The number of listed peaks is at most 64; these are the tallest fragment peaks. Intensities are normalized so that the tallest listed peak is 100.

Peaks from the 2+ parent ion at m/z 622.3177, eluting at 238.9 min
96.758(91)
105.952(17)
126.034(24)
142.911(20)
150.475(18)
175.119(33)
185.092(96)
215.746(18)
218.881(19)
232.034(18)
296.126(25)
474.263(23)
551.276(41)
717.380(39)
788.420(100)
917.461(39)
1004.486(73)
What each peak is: 175.119 y(1) +R, 474.263 y(4) +AID, 717.380 y(7) +TAA, 788.420 y(8) +A, 917.461 y(9) +E, 1004.486 y(10) +S, 551.276 y(11)^2+ +P, 185.092 PS internal
Interpretation: AAPSEATAAAIDR, 0.99
Elemental formula: C51H86N16O20 | Error: +0.3 ppm | Share of listed intensity explained: 64% | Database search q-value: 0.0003 | Precursor neutral mass: 1242.621 Da

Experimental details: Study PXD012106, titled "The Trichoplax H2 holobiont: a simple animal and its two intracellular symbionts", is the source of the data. The biological source of the sample is Trichoplax sp. H2. The sample: material: whole animals. The protein sample was treated with trypsin for digestion. Spectra were recorded on Q Exactive using HCD fragmentation.